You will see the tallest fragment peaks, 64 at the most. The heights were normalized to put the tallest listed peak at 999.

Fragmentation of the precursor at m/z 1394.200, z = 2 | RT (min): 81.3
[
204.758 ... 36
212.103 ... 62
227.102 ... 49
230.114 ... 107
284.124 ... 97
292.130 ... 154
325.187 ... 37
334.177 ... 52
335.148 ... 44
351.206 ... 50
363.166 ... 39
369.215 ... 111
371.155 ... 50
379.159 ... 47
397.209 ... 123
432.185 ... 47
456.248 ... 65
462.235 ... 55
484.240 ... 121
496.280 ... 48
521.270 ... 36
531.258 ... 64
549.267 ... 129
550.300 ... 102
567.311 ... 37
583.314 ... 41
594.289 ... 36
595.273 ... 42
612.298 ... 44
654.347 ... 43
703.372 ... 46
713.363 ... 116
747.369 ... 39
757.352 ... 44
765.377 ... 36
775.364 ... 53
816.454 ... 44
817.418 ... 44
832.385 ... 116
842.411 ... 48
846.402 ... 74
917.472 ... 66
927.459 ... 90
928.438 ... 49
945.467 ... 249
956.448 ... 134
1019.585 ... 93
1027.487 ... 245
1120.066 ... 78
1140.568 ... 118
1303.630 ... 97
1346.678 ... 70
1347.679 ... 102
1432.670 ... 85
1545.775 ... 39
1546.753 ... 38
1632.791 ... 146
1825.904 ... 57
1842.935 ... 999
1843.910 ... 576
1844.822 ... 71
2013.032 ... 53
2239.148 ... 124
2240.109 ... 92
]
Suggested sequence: VAYQSPEGIPISLEYIANEYGFQAK (confident, 99%)
Modified residues: none
Formula: C129H191N29O40
Monoisotopic mass: 2786.3803 Da
Protein match: Uncharacterized protein (PSYICH_LOCUS4081, A0A9P0G5H0)
Protein positions: 64-88
Organism: Psylliodes chrysocephalus
Precursor neutral mass: 2786.385 Da
Order not fixed by the main ion series: V1-Y3, P6-E7, P10-I11, G21-K25
Peak assignments: 550.30 is y5, 713.36 is y6, 842.41 is y7, 956.45 is y8, 1027.49 is y9, 1140.57 is y10, 1303.63 is y11, 1432.67 is y12, 1545.78 is y13, 1632.79 is y14, 1842.94 is y16, 2013.03 is y18, 2239.15 is y20, 1120.07 is y20(2+), 334.18 is b3, 462.24 is b4, 549.27 is b5, 775.36 is b7, 832.39 is b8, 945.47 is b9, 1825.90 is y16-NH3, 531.26 is b5-H2O, 757.35 is b7-H2O, 927.46 is b9-H2O, 928.44 is b9-NH3, 521.27 is a5, 747.37 is a7, 917.47 is a9, 227.10 is internal PE, 284.12 is internal PEG, 292.13 is internal YQ, 363.17 is internal AYQ, 371.16 is internal SPEG, 379.16 is internal YQS, 397.21 is internal PEGI, 703.37 is internal PISLEY

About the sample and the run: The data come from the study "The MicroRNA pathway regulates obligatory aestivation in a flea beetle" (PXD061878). Organism(s): Psylliodes chrysocephalus. Conditions of this sample: material: whole body, adult females (pool of 4). The protease used was trypsin. Run on Q Exactive, fragmented with HCD.